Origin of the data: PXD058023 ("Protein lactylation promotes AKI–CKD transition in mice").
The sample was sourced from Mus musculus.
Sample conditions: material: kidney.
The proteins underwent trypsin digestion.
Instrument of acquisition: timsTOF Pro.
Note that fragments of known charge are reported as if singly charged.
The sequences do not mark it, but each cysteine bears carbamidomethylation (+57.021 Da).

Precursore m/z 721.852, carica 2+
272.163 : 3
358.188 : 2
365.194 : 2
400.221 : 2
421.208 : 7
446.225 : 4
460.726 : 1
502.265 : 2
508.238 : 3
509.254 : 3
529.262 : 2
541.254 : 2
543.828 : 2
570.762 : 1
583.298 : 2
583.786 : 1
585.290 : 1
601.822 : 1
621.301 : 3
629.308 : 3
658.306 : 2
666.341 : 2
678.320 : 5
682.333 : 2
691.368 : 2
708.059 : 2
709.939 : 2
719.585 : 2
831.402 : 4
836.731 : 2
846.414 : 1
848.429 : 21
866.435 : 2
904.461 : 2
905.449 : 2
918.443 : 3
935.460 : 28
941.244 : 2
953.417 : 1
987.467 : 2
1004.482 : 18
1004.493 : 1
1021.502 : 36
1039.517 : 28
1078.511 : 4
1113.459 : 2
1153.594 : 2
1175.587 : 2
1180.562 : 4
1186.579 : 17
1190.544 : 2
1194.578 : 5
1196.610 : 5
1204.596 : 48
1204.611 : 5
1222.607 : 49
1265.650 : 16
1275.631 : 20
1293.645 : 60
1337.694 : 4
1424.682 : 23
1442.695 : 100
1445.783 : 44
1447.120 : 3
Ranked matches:
- QVHPDTGISSK(+72.02)AM, 0.90
Formula: C60H99N17O22S
Bond coverage: 8 of 12
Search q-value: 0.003
Termini: one end was not made by the enzyme
Residues the ladder does not order: Q1-H3, P4-D5, G7-I8
Fragment assignments:
  421.208 y3
  508.238 y4
  866.435 y8
  1078.511 y10
  365.194 b3
  678.320 b6
  848.429 b8
  935.460 b9
  1222.607 b11
  1293.645 b12
  831.402 b8-NH3
  918.443 b9-NH3
  1004.482 b10-H2O
  1204.596 b11-H2O
  1275.631 b12-H2O
  1265.650 a12
  1442.695 p
  272.163 int(K(+72.02)A)
  446.225 int(SSK(+72.02)A)